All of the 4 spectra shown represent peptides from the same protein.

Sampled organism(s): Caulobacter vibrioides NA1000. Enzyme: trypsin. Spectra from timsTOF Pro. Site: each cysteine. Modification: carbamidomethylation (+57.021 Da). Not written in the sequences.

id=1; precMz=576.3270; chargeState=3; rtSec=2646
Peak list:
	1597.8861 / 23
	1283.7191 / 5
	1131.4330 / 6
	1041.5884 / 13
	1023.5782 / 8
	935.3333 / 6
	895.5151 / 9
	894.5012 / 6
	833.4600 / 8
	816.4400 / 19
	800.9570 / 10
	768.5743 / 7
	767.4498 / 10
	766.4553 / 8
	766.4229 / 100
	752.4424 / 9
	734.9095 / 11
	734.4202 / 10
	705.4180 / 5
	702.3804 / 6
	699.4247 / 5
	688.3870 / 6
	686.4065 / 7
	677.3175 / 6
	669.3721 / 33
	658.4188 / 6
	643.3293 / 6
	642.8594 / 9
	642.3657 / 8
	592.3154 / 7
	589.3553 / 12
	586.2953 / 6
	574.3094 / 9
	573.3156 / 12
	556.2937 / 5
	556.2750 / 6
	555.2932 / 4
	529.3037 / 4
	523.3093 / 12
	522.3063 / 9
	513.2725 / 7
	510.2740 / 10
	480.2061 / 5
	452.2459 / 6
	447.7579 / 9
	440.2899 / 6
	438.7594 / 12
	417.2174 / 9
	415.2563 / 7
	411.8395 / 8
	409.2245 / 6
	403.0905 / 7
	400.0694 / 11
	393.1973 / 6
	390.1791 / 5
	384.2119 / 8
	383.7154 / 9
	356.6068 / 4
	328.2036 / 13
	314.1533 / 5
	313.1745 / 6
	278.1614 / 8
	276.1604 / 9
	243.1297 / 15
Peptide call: KMALELFKPFIYAR, 99%
Fragment annotation:
b3-18: 313.1745
b3-17: 314.1533
y6^2+: 383.7154
y3: 409.2245
y7^2+: 447.7579
y4: 522.3063
b5-18: 555.2932
b5-17: 556.2750
b5: 573.3156
internal PFIYA: 592.3154
y10^2+: 642.3657
y5: 669.3721
y12^2+: 734.4202
y6: 766.4229
b7-17: 816.4400
b7: 833.4600
y8: 1041.5884
y10: 1283.7191

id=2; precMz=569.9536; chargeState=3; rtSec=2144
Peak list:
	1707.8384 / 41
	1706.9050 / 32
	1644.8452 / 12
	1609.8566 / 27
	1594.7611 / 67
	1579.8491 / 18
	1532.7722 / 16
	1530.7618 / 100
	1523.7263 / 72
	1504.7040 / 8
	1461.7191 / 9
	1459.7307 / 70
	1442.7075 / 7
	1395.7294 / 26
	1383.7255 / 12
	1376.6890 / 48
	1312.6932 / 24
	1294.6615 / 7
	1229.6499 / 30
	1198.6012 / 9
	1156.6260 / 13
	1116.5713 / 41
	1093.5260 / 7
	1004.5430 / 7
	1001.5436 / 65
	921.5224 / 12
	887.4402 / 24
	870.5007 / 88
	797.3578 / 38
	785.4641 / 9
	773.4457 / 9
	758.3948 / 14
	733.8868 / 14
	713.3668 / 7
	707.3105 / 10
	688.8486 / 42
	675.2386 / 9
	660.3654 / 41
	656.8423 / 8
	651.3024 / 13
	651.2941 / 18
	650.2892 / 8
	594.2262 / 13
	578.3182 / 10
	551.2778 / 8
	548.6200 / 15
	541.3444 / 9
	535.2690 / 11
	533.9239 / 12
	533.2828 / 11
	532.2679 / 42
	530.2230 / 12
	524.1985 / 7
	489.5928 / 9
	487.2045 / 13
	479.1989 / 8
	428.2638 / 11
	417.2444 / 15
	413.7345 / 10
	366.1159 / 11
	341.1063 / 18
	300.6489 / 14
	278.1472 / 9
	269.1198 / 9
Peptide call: IAM(+15.99)M(+15.99)LDMPLKDIER, 99%
Fragment annotation:
internal AM(+15.99)M(+15.99): 366.1159
y3: 417.2444
b4: 479.1989
y4: 532.2679
parent-64^3+: 548.6200
y5: 660.3654
y11^2+: 688.8486
b6: 707.3105
y6: 773.4457
y7: 870.5007
y8: 1001.5436
y9: 1116.5713
y10: 1229.6499
y11-64: 1312.6932
y11: 1376.6890
y12-64: 1459.7307
y12: 1523.7263
y13-64: 1530.7618
y13: 1594.7611
parent: 1707.8384

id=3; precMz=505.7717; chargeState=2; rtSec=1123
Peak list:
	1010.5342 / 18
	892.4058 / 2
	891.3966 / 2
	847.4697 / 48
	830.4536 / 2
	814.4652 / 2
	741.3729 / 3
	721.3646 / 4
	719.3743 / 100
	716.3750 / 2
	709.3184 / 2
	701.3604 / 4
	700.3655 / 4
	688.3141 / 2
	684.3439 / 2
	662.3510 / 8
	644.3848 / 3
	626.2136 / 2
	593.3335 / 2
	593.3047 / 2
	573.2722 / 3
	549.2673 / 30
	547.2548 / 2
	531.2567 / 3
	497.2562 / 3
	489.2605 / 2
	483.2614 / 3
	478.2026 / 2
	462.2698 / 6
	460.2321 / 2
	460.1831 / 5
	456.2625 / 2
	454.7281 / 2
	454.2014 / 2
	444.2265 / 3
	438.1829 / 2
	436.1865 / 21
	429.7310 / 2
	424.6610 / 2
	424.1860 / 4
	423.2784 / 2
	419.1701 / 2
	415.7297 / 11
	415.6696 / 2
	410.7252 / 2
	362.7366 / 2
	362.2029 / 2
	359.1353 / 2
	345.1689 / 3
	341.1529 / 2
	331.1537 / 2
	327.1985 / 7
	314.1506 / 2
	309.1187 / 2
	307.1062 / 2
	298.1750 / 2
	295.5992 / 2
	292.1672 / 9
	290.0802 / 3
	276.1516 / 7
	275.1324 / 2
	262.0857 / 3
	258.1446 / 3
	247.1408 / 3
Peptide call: YKGIICEK, 99%
Fragment annotation:
y2-18: 258.1446
internal CE-28: 262.0857
y2: 276.1516
internal CE: 290.0802
b2: 292.1672
y7-17^2+: 415.7297
y3: 436.1865
internal GIIC: 444.2265
b4: 462.2698
parent-17^2+: 497.2562
y4-18: 531.2567
y4: 549.2673
y5: 662.3510
y6-18: 701.3604
y6: 719.3743
y7-17: 830.4536
y7: 847.4697
parent: 1010.5342

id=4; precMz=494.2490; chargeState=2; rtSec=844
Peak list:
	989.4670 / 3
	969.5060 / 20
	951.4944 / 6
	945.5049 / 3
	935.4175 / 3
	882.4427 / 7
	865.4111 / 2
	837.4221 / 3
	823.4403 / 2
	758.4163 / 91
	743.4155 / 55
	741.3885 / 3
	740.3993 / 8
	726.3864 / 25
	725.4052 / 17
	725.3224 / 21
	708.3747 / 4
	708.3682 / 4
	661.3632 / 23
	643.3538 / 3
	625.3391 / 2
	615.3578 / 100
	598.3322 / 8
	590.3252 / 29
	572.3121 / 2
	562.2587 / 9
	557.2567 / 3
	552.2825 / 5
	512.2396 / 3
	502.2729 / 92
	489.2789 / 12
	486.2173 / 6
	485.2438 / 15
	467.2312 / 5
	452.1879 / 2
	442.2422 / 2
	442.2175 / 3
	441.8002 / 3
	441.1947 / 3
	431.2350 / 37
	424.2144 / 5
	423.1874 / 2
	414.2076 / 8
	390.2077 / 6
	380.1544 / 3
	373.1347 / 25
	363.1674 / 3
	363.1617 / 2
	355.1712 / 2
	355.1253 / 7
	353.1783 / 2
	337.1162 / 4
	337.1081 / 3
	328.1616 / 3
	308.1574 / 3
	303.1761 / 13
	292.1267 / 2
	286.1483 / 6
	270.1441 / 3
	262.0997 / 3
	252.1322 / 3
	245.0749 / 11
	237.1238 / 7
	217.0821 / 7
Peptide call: DEQLAQQR, 99%
Fragment annotation:
a2: 217.0821
b2: 245.0749
y2-17: 286.1483
y2: 303.1761
internal AQQ: 328.1616
b3-18: 355.1253
b3: 373.1347
y3-17: 414.2076
y3: 431.2350
parent-18^2+: 485.2438
b4: 486.2173
y4: 502.2729
b5: 557.2567
y5-17: 598.3322
y5: 615.3578
y6-17: 726.3864
y6: 743.4155
Probably co-isolated: QTPATVNTR, charge 2, m/z 494.26; its peaks: y3 390.2077, y4 489.2789, y5 590.3252, y6 661.3632, y7 758.4163

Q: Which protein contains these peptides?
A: DNA-directed RNA polymerase subunit beta' (rpoC, Q9AAU1).

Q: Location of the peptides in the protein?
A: YKGIICEK (81-88), IAMMLDMPLKDIER (125-138), KMALELFKPFIYAR (373-386), DEQLAQQR (1372-1379).

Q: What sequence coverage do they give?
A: covered=44; length=1396 residues; coverage=3%